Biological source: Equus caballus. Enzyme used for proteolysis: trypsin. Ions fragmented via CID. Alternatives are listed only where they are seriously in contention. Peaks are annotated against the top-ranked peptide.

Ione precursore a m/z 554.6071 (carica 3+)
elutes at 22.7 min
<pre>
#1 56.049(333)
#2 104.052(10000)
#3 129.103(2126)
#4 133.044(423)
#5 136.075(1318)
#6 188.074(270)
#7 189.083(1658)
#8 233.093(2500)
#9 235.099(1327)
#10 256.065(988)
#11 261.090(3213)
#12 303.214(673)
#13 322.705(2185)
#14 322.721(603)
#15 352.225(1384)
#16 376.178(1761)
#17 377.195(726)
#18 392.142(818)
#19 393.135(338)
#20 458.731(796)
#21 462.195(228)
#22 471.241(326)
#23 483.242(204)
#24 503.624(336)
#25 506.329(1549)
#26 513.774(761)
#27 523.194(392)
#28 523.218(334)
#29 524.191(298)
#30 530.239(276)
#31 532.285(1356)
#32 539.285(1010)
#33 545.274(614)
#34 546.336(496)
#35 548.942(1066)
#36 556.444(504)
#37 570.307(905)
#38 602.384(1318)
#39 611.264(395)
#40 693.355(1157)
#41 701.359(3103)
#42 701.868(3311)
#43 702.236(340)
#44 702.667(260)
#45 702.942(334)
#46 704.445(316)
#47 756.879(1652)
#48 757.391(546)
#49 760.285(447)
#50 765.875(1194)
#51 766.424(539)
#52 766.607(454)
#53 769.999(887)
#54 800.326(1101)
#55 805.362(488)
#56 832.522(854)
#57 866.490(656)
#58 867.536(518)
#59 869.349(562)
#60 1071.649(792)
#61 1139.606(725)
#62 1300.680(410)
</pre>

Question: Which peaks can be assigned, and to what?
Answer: 303.214 y2, 602.384 y5, 352.225 y6²⁺, 866.490 y7, 513.774 y8²⁺, 1139.606 y9, 570.307 y9²⁺, 701.359 y11²⁺, 765.875 y12²⁺, 261.090 b2, 523.194 b4, 756.879 y12-H2O²⁺, 233.093 a2, 392.142 int. EFD, 104.052 imm M, 133.044 imm C(cam), 136.075 imm Y

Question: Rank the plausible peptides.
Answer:
  MEFDIC[+57.0215]YTSVLKR [fairly high, 90%]

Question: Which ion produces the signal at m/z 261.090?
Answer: Peak at m/z 261.090, assigned b2: the first 2 residues (ME), charge 1+.

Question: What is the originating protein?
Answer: Phosphoglycerate mutase (PGAM2, A0A9L0TKB5), residues 50 to 62.